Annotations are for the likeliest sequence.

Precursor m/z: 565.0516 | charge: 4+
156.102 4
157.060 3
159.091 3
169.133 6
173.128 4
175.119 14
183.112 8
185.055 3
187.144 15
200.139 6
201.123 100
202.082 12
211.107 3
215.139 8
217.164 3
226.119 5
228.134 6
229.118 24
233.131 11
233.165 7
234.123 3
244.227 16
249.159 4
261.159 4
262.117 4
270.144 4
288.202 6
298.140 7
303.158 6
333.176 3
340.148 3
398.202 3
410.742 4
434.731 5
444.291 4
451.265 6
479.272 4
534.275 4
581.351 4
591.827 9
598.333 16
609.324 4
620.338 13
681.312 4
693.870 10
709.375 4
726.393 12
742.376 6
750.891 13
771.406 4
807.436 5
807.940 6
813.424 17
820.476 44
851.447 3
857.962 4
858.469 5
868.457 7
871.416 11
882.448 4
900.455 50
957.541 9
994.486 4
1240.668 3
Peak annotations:
mz,ion
175.119,y1
288.202,y2
444.291,y4
581.351,y5
820.476,y8
410.742,y8^2+
957.541,y9
479.272,y9^2+
591.827,y11^2+
620.338,y12^2+
693.870,y13^2+
750.891,y14^2+
807.436,y15^2+
857.962,y16^2+
229.118,b2
742.376,y14-NH3^2+
211.107,b2-H2O
298.140,b3-H2O
201.123,a2
187.144,LT-CO internal
200.139,NL-CO internal
202.082,SN internal
215.139,LT internal
226.119,PQ internal
228.134,NL internal
234.123,NF-CO internal
262.117,NF internal
807.940,y15^2+ isotope
858.469,y16^2+ isotope
Candidate: DLSNLTINFGPQHPAAHGVLR (99%)
Modified residues: none
Calculated monoisotopic mass: 2256.1763 Da
Precursor mass error: +0.4 ppm
Bonds covered: 13 of 20
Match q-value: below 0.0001
Organism: Danio rerio
Order not shown by the fragments: D1-L2, S3-L5, P11-Q12, P14-A16, G18-V19
Likely also present: DLSSQFYLR, charge 2, m/z 564.79; its peaks: y3 451.265, y4 598.333, y5 726.393, y6 813.424, y7 900.455

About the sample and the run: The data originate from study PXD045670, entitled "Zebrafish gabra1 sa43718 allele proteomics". The specimen is from Danio rerio. The sample: material: whole brain homogenate. Protease used: trypsin. Acquired on Q Exactive.